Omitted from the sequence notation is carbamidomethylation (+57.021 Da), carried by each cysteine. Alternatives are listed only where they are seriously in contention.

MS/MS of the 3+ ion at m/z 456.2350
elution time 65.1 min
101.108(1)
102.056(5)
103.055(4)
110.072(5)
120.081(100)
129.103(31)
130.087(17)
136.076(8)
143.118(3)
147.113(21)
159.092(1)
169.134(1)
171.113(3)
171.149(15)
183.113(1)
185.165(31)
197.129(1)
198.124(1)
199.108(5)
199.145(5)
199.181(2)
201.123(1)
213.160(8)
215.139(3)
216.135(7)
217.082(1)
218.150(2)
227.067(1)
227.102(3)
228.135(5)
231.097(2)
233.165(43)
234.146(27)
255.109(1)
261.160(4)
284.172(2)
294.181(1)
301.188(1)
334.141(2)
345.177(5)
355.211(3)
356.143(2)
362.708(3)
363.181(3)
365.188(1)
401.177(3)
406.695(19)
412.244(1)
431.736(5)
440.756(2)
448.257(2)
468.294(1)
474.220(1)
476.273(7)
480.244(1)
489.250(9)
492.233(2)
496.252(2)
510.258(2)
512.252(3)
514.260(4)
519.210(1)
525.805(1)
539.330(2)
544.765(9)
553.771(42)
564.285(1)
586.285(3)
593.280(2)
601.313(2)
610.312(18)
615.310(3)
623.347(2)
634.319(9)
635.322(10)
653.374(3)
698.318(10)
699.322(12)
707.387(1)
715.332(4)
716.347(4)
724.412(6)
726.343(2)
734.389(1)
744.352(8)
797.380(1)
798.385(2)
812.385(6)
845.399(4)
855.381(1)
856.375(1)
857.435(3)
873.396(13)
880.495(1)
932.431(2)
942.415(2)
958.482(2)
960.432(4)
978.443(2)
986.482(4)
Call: FIEDRITEESK (confidence 0.99)
Precursor mass error: +4.1 ppm
Intensity explained: 55%
From protein: N-alpha-acetyltransferase 25, NatB auxiliary subunit (NAA25, Q14CX7)
Residues the ladder does not order: R5-I6
Peak annotations: 101.11 [immonium K]; 102.06 [immonium E]; 120.08 [immonium F]; 129.10 [y1-H2O]; 130.09 [y1-NH3]; 147.11 [y1]; 197.13 [int IT-H2O]; 215.14 [int IT]; 216.14 [y2-H2O]; 217.08 [int ES]; 231.10 [int TE]; 233.17 [a2]; 234.15 [y2]; 261.16 [b2]; 345.18 [y3-H2O]; 401.18 [int EDR]; 431.74 [y7 2+]; 474.22 [y4-H2O]; 480.24 [y8-H2O 2+]; 489.25 [y8 2+]; 492.23 [y4]; 514.26 [int IEDR]; 544.77 [y9-H2O 2+]; 553.77 [y9 2+]; 593.28 [y5]; 601.31 [y10-H2O 2+]; 610.31 [y10 2+]

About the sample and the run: The sample under study is from Homo sapiens. Experimental condition: method: Q Exactive, LC-MS/MS. Proteolytic enzyme: trypsin. How were the ions fragmented? By HCD.